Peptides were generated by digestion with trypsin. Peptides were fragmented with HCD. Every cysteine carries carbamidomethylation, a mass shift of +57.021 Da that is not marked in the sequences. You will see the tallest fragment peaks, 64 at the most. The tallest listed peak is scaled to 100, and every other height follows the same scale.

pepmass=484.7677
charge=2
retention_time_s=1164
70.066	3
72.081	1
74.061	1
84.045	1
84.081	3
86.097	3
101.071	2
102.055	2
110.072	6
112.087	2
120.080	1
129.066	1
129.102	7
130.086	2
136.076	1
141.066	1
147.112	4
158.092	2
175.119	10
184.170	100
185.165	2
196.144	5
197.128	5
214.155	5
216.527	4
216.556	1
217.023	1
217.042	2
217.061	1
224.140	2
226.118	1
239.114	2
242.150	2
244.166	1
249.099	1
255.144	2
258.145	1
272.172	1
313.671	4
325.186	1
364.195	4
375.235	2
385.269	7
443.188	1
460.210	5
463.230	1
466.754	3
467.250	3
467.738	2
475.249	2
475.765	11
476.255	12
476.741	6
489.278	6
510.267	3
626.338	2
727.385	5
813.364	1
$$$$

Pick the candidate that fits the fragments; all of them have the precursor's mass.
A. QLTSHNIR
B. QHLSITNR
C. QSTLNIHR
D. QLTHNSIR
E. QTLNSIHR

Option D, QLTHNSIR. Matched b and y ions: 6 for A, 1 for B, 1 for C, 8 for D and 3 for E.

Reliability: 99%
Fragment matches: imm(T) 74.06, imm(Q-17) 84.05, imm(L/I) 86.10, a1 101.07, imm(H) 110.07, imm(R-17) 112.09, y1-17 158.09, y1 175.12, a2 214.16, b2-18 224.14, b2 242.15, y5(2+) 313.67, b3-18 325.19, y6(2+) 364.20, y3 375.24, b4-17 463.23, parent-18(2+) 475.77, parent-17(2+) 476.26, y4 489.28, y5 626.34, y6 727.39